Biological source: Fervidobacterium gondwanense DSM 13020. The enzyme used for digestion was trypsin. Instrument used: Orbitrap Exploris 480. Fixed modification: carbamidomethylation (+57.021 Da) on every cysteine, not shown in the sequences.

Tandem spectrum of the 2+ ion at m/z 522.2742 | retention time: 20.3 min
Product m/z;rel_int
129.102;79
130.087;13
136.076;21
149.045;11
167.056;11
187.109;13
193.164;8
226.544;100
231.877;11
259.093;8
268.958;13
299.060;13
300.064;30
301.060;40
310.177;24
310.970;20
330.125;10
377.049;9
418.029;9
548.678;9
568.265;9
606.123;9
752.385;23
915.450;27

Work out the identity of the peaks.
310.177 y2
568.265 y4
752.385 y6
915.450 y7
129.102 y1-H2O
130.087 y1-NH3
136.076 Y immonium

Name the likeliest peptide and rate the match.
KYLAEEYK, probability 99%

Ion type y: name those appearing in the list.
y2, y4, y6 and y7.

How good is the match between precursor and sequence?
The theoretical m/z is 522.2740, which gives an error of +0.3 ppm.